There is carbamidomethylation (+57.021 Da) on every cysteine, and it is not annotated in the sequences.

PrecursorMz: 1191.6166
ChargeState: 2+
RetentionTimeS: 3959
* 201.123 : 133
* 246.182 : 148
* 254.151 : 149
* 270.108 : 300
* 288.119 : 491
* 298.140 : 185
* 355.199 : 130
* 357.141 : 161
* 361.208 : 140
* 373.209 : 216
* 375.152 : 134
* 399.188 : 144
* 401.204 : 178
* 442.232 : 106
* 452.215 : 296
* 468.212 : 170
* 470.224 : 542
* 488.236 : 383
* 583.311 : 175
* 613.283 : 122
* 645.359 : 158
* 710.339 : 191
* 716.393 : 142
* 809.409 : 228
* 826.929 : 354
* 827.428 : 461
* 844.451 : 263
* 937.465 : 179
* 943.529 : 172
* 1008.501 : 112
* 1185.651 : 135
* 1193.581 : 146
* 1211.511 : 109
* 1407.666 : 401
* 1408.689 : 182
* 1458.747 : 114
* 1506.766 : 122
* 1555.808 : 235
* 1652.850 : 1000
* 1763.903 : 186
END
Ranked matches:
1. ATDLSIQPPSADLEVQAGQVDVK isolated at M+1	0.90
Formula: C102H169N27O38 | Intensity explained: 69% | Protein: Protein AHNAK2 (AHNAK2, Q8IVF2) | Measured neutral mass: 2381.219 Da (M+1 peak)
Fragment annotation: y16 1652.850; b5-H2O 470.224; b3 288.119; y8-NH3 827.428; b5 488.236; y16^2+ 826.929; b3-H2O 270.108; y8 844.451; y15 1555.808; b8-NH3 809.409; a4 373.209; b4 401.204; b6-H2O 583.311; y9 943.529; int. PPSAD 468.212; y6 645.359; y2 246.182; y7 716.393; y3 361.208; y11 1185.651; int. LS 201.123; int. PSADLE 613.283; y14 1458.747; int. QVDV 442.232

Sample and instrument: The sample originates from Homo sapiens. The sample: clinical group: histologically normal; time: adult; material: pancreas; extract: basic reversed-phase peptide fractionation; method: basic reversed-phase fractionation, LTQ Orbitrap Elite; fraction: 05. The protein sample was treated with trypsin for digestion. Fragmentation was carried out by HCD.